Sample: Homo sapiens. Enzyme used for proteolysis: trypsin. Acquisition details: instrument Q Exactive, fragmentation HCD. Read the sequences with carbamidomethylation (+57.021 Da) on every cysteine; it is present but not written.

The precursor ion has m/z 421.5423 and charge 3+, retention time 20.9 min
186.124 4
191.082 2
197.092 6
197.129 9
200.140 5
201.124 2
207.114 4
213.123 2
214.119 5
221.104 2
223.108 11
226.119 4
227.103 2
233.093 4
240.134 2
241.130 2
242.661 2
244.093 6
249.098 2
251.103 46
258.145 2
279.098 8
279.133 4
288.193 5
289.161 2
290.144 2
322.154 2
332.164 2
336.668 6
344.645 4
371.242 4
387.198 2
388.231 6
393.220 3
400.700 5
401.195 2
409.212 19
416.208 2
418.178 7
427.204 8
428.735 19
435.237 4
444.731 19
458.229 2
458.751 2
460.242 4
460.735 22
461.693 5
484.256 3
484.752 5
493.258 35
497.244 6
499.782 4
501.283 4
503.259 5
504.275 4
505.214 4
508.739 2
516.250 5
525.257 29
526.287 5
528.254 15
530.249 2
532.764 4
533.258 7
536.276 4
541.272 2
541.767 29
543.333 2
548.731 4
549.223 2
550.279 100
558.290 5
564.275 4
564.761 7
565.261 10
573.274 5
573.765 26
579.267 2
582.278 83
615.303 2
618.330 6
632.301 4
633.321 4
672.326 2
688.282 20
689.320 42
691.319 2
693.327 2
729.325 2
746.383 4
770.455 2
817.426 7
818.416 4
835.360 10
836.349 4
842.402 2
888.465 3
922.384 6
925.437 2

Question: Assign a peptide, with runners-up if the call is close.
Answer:
  VNEAREELM[Oxidation]R | 99%

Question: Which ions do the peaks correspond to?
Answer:
186.124	a2
197.092	b2-NH3
214.119	b2
322.154	y2
371.242	y3-CH4SO
416.208	y6-H2O(2+)
428.735	y7-CH4SO(2+)
435.237	y3
460.735	y7(2+)
493.258	y8-CH4SO(2+)
516.250	y8-H2O(2+)
525.257	y8(2+)
550.279	y9-CH4SO(2+)
564.275	y4
573.274	y9-H2O(2+)
573.765	y9-NH3(2+)
582.278	y9(2+)
693.327	y5